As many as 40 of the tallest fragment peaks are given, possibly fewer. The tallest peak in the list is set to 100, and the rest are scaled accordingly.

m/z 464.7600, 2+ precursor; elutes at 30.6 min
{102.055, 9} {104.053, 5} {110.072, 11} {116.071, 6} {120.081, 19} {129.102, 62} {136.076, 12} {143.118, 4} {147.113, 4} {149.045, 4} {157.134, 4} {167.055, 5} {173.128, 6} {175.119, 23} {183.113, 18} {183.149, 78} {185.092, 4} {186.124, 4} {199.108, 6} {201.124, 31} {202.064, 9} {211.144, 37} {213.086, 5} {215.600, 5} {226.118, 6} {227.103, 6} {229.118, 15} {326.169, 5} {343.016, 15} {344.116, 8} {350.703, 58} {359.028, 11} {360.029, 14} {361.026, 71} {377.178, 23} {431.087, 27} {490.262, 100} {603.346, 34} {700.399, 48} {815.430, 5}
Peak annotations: y1 = 175.119 | PI-CO internal = 183.149 | DP-CO internal = 185.092 | a2 = 201.124 | PI internal = 211.144 | DP internal = 213.086 | b2 = 229.118 | b3 = 326.169 | y6 2+ = 350.703 | y3 = 377.178 | y4 = 490.262 | y5 = 603.346 | y6 = 700.399 | y7 = 815.430
Putative peptide: LDPIISDR
Match confidence: high
Matched intensity: 57%
Protein match: creatine kinase (C7ASM1)
Position in protein: 89-96
Measured neutral mass: 927.505 Da
Residues the ladder does not order: S6-D7

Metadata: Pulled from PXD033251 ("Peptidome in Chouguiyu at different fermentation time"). Taxonomy: Siniperca chuatsi. Peptides analyzed as is, no protease digest. Recorded with HCD fragmentation (instrument: Q Exactive HF).